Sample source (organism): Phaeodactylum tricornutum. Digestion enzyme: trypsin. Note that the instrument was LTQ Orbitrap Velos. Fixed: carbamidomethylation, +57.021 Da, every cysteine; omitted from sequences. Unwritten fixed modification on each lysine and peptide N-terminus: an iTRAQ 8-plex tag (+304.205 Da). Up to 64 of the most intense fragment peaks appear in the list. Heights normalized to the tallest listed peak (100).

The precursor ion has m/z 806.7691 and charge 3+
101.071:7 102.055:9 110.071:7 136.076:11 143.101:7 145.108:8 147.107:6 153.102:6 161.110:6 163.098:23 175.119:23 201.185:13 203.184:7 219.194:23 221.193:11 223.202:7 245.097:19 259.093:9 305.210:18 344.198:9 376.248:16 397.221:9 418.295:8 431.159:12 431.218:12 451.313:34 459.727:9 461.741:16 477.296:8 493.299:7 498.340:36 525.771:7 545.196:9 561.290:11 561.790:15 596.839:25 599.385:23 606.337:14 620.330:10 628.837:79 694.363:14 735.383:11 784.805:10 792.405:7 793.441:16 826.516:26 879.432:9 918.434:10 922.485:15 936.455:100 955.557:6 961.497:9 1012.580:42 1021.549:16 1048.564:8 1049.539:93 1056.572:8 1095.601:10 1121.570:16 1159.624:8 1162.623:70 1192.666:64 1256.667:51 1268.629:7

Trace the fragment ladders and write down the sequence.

The precursor at m/z 806.7691, charge 3+, has a neutral mass of 2417.285 Da.

From the C-terminus, the y series, with water plus one proton (19.018) as its origin:
y1 175.119: +156.101 = R
y ion 498.340: +323.221 = an unresolved gap
y ion 599.385: +101.045 = T
y ion 826.516: +227.131 = a gap, perhaps A + R, or L/I + N, or Q + V
y ion 955.557: +129.041 = E
y ion 1012.580: +57.023 = G
y ion 1159.624: +147.044 = M(+15.99)
y ion 1256.667: +97.043 = P
Subtract the last y ion from the whole peptide (MH+): 1161.63 = an unresolved gap

b series, N-terminal residue first, counted from a proton (1.007):
b1 376.248: +375.241 = A with the terminal +304.21
b2 477.296: +101.048 = T
b3 606.337: +129.041 = E
b4 735.383: +129.046 = E
b5 792.405: +57.022 = G
b6 879.432: +87.027 = S
b7 936.455: +57.023 = G
b8 1049.539: +113.084 = L/I
b9 1162.623: +113.084 = L/I

These singly charged ions give only part of the sequence: ATEEGSGLLPM(ox)GE<227.131>T<323.221>R. L stands for leucine or isoleucine, which have the same mass.

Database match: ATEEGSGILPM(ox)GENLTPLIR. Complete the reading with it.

227.131 Da is NL, whose residues add up to 227.127.
323.221 Da is PLI, whose residues add up to 323.221.
Its calculated mass is 2417.278 Da, and the precursor gives 2417.285.

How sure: almost certain
Fragment ions:
102.055 → immonium E
175.119 → y(1)
245.097 → int PM(ox)
259.093 → int EE
305.210 → cleaved tag
376.248 → b(1)
431.159 → int PM(ox)GE
477.296 → b(2)
498.340 → y(4)
596.839 → y(11)-CH4SO²⁺
599.385 → y(5)
606.337 → b(3)
620.330 → y(11)-NH3²⁺
628.837 → y(11)²⁺
735.383 → b(4)
792.405 → b(5)
826.516 → y(7)
879.432 → b(6)
936.455 → b(7)
955.557 → y(8)
1012.580 → y(9)
1021.549 → a(8)
1049.539 → b(8)
1159.624 → y(10)
1162.623 → b(9)
1192.666 → y(11)-CH4SO
1256.667 → y(11)